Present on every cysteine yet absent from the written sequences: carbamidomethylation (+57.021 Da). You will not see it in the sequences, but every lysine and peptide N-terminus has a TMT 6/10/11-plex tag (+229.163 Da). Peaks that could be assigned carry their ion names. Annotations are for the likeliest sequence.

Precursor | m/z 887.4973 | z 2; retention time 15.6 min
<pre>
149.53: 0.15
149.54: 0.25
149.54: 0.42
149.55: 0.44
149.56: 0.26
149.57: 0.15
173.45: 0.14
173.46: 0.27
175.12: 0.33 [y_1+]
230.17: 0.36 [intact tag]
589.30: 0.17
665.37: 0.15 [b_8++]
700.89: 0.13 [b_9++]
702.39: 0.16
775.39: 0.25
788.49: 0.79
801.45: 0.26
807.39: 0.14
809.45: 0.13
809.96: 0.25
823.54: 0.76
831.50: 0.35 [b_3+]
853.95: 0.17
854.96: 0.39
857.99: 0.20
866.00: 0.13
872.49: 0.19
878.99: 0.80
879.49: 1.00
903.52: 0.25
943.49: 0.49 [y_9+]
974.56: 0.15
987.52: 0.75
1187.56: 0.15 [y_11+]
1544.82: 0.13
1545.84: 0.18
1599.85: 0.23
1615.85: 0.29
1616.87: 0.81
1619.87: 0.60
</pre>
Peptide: KEDAENLAAAQR
Probability: 0.90
Calculated monoisotopic mass: 1772.9787 Da | Precursor mass error: +0.8 ppm | Backbone bonds with an ion: 5 of 11 | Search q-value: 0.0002 | Organism: Homo sapiens | Measured neutral mass: 1772.980 Da

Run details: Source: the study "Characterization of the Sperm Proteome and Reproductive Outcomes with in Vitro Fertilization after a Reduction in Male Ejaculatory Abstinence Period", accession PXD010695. The sample comes from Homo sapiens. Sample details: material: sperm from semen; clinical group: normal. The protease used was trypsin. Mass spectrometer Orbitrap Fusion, fragmentation HCD.